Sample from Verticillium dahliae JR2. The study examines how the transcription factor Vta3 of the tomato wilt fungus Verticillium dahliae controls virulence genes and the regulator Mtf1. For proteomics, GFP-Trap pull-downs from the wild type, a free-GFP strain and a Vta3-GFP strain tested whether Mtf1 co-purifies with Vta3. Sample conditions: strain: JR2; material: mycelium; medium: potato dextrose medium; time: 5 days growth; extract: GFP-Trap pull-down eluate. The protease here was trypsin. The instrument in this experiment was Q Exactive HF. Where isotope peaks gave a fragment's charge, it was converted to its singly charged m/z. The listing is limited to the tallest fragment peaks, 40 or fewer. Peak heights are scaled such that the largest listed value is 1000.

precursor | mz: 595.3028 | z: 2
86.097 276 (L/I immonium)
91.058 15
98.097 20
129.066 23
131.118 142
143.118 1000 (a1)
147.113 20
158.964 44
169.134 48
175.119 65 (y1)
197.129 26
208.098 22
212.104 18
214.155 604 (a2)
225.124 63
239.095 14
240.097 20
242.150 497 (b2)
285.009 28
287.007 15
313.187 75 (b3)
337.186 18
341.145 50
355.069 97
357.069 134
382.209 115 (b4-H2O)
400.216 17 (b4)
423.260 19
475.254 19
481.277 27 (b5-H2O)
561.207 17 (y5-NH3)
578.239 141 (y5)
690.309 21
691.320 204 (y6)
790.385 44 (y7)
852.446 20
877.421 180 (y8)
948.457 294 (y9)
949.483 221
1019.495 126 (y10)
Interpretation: (+57.02)-LAASVIGC(+57.02)GER
Confidence in the match: leaning, 80%
Observed mass: 1188.591 Da